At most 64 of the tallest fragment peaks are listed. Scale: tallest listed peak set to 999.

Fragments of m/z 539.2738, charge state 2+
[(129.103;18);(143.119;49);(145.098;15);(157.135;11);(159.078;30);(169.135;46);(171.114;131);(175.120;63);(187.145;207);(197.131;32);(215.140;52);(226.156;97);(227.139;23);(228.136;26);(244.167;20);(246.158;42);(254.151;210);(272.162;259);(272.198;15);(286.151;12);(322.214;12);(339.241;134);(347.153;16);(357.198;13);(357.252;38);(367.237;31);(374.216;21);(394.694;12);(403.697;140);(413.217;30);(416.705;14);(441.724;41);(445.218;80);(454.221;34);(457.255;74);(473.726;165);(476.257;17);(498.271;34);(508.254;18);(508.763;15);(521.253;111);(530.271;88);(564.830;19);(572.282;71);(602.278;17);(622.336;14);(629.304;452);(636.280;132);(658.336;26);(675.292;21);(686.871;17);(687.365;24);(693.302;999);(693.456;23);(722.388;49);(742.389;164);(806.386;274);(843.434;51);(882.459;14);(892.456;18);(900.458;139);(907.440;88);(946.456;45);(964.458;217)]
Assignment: LGTLGDM(+15.99)QAR
Estimated confidence: 0.99
Modified residues: oxidation on M7; Elemental formula: C43H76N14O16S; Monoisotopic mass: 1076.5284 Da; Mass error: +4.3 ppm; Explained intensity: 83%; Bond coverage: 9 of 9; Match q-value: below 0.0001; Protein's organism: Acididesulfobacillus acetoxydans; Order taken from the database: none
Labelled peaks: 693.30 is y6, 629.30 is y6-CH4SO, 806.39 is y7, 272.16 is b3, 964.46 is y9, 254.15 is b3-H2O, 187.15 is TL-CO internal, 473.73 is y9-H2O^2, 742.39 is y7-CH4SO, 403.70 is y7^2, 900.46 is y9-CH4SO, 636.28 is y5, 171.11 is b2, 521.25 is y4, 907.44 is y8, 530.27 is p-H2O^2, 445.22 is y8-H2O^2, 457.26 is y4-CH4SO, 572.28 is y5-CH4SO, 175.12 is y1, 215.14 is TL internal, 843.43 is y8-CH4SO, 143.12 is a2, 246.16 is y2, 454.22 is y8^2, 197.13 is TL-H2O internal, 367.24 is b4-H2O, 159.08 is GT internal, 675.29 is y6-H2O, 374.22 is y3, 244.17 is a3, 347.15 is y6^2, 394.69 is y7-H2O^2

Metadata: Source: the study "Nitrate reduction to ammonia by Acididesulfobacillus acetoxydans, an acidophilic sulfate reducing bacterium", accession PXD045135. In terms of species, the sample is from Acididesulfobacillus acetoxydans. The peptides result from digestion with trypsin. Instrument used: Orbitrap Exploris 480. Fragmentation used: HCD.